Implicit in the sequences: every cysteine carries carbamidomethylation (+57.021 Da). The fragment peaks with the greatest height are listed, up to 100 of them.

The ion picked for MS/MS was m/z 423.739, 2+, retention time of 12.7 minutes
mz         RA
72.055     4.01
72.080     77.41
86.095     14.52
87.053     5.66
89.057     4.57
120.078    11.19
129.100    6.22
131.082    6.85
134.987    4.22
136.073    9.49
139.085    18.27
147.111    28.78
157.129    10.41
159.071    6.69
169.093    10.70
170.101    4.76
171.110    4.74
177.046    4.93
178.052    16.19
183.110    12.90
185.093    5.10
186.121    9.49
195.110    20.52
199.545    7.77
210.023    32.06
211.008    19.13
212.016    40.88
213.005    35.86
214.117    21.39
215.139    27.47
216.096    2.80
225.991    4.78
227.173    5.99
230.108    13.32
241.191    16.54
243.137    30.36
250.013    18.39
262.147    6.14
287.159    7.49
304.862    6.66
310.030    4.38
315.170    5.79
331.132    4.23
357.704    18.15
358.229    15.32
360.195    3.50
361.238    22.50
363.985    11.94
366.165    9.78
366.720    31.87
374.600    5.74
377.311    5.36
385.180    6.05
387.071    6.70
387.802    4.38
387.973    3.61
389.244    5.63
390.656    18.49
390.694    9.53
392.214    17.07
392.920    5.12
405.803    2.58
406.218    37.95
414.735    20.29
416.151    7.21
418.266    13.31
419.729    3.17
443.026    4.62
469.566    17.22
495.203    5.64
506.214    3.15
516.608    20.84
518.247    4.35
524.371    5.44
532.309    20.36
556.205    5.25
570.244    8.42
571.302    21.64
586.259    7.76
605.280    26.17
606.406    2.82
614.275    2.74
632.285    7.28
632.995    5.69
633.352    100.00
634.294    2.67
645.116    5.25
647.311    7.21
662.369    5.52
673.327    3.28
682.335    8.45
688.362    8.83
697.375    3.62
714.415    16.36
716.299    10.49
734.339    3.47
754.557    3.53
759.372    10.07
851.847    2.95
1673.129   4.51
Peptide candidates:
- GGVTNGTLK - 99%
PTMs: none; Chemical formula: C35H63N11O13; Explained intensity: 33%; Cleavages seen: 6 of 8; Observed mass: 845.463 Da; Stretches of unproven order: T7-L8
Annotation:
| m/z | ion |
|---|---|
| 147.111 | y1 |
| 361.238 | y3 |
| 418.266 | y4 |
| 532.309 | y5 |
| 633.352 | y6 |
| 366.720 | y7++ |
| 214.117 | b3 |
| 315.170 | b4 |
| 129.100 | y1-H2O |
| 714.415 | y7-H2O |
| 357.704 | y7-H2O++ |
| 570.244 | b7-NH3 |
| 186.121 | a3 |
| 414.735 | parent-H2O++ |
| 72.080 | imm. V |
| 86.095 | imm. L/I |

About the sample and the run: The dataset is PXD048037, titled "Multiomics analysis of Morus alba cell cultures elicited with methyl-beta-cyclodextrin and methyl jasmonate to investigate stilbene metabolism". Organism: Morus alba. Experimental condition: material: suspension culture cells; extract: total protein, phenol extraction, tryptic digest; treatment: control (unelicited); time: 72 h. The peptides result from digestion with trypsin. The peptide ions were fragmented by CID; the mass spectrometer was 6550 iFunnel Q-TOF LC/MS.